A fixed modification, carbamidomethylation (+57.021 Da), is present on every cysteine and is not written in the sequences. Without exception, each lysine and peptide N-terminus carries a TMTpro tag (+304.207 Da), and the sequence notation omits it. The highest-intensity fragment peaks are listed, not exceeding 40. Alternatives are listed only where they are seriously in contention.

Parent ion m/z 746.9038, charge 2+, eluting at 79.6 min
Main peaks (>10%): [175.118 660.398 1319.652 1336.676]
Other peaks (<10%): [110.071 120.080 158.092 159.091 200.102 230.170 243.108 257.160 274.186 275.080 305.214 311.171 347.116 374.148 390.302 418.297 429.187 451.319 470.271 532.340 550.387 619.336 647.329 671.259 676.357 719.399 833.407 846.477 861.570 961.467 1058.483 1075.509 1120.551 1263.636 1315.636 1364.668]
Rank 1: LNQWCNVVR
P(correct): 0.99
Modified residues: only the fixed ones
Chemical formula: C59[13C]7H106N18[15N]2O17S
Theoretical neutral mass: 1491.7941 Da
Explained intensity: 35%
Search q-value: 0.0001
Source protein: Bifunctional glutamate/proline--tRNA ligase (Eprs1, Q8CGC7)
Position in protein: 1144-1152
Species: Mus musculus
Residues whose order the peaks leave open: C5-N6
Assignments:
175.118  y1
274.186  y2
647.329  y5
833.407  y6
961.467  y7
1075.509  y8
418.297  b1
532.340  b2
660.398  b3
846.477  b4
1120.551  b6
158.092  y1-NH3
257.160  y2-NH3
470.271  y4-NH3
1058.483  y8-NH3
390.302  a1
374.148  CNV internal
429.187  NQW internal
159.091  imm W
305.214  cleaved tag

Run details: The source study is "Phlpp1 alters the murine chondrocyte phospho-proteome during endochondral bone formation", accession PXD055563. Biological source: Mus musculus. Conditions of this sample: material: chondrocytes; extract: total protein (unenriched); fraction: 12. Enzymatic digestion was performed using trypsin. The data come from Orbitrap Fusion Lumos.